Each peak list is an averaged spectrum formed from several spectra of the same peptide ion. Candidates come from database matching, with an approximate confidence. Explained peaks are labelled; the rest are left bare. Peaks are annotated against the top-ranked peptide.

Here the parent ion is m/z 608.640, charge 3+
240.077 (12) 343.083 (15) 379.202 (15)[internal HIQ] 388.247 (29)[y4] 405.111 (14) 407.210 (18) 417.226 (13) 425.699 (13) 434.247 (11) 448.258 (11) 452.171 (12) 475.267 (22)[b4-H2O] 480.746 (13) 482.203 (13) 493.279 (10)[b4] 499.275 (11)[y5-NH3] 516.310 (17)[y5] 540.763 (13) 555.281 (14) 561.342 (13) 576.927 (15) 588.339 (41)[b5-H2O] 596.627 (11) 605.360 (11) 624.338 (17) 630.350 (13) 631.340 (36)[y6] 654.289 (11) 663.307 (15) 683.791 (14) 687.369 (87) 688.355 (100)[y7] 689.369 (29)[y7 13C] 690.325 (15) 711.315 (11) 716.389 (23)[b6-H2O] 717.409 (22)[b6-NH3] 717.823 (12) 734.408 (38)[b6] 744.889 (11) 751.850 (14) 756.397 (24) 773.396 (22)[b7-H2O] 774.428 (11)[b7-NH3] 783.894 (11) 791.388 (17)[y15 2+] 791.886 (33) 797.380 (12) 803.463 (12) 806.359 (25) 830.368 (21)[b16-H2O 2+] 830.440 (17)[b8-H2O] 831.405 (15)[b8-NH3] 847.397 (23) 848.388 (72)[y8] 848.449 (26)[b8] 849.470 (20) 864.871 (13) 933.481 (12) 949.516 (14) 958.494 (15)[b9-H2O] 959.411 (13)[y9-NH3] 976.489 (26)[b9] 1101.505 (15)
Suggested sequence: EILHIQGGQC(+57.02)GN(+0.98)QIGAK (highly likely); else EILHIQGGQC(+57.02)GNQ(+0.98)IGAK (less likely)
Modified residues: carbamidomethylation on C10 and deamidation on N12
Elemental formula: C76H126N24O26S
Theoretical neutral mass: 1822.8996 Da
Order not shown by the fragments: E1-I2, L3-H4, I5-Q6, I14-K17

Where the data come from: Origin (species): Zea mays. How were the ions fragmented? By CID.